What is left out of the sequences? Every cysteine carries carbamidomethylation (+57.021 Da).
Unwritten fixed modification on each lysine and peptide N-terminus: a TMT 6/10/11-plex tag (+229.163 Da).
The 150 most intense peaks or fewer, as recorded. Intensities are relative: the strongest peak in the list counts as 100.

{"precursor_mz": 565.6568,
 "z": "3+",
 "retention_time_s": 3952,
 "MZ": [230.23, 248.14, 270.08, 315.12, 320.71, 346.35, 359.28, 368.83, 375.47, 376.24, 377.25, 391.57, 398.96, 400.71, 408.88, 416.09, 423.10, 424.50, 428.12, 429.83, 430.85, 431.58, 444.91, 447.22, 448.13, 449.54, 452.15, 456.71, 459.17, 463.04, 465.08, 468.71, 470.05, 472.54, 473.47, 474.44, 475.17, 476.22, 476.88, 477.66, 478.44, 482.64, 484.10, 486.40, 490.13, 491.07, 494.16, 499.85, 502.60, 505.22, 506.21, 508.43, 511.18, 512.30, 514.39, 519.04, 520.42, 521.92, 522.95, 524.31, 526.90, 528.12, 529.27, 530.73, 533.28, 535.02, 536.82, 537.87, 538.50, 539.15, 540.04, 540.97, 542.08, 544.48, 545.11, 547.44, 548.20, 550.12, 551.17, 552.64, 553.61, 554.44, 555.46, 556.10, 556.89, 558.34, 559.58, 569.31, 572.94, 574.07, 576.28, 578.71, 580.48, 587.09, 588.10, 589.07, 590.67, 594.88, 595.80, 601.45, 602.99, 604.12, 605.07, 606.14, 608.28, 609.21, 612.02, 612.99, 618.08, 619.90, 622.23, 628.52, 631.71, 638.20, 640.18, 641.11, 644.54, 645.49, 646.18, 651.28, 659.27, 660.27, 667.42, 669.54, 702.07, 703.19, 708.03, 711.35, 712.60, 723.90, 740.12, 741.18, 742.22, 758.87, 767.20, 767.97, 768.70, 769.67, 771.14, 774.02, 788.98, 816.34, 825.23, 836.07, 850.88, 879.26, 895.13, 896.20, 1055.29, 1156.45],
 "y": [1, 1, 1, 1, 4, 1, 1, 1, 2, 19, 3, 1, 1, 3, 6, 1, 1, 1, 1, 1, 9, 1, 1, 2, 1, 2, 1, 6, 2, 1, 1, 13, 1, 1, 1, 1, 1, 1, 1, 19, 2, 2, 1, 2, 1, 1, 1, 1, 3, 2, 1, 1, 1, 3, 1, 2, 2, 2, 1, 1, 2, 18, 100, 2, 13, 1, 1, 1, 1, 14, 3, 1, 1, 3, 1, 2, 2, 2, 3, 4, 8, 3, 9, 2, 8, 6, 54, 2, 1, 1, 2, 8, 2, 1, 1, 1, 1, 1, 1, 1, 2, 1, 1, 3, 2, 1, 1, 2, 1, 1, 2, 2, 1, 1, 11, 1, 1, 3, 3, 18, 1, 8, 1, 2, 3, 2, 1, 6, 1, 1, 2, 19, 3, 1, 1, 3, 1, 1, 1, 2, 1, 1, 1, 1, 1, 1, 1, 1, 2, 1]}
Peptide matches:
  ILIGDPGCTYK, probability 99%
Chemical formula: C71[13C]8H129N15[15N]2O21S
Monoisotopic mass: 1693.9479 Da
Precursor error: +0.4 ppm
Protein match: Alpha-ketoglutarate-dependent dioxygenase FTO (Fto, Q8BGW1)
Protein positions: 97-107
Organism: Mus musculus
Neutral mass: 1693.949 Da
Order not fixed by the main ion series: I1-D5, P6-G7
Annotation: 320.71 = y3^2+ | 376.24 = y1 | 377.25 = y1 isotope | 400.71 = y4^2+ | 468.71 = y6-H2O^2+ | 477.66 = y6^2+ | 528.12 = b8^2+ | 539.15 = y2 | 540.04 = y2 isotope | 551.17 = b3-H2O | 559.58 = p-H2O^3+ | 578.71 = b9^2+ | 640.18 = y3 | 641.11 = y3 isotope | 651.28 = b10-H2O^2+ | 660.27 = b10^2+ | 741.18 = b5 | 742.22 = b5 isotope | 1055.29 = b8

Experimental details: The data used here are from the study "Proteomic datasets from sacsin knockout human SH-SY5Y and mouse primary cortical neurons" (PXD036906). Source organism: Mus musculus. Digestion was done with trypsin. Fragmentation used: CID. Fragment m/z values are accurate only to about 0.5.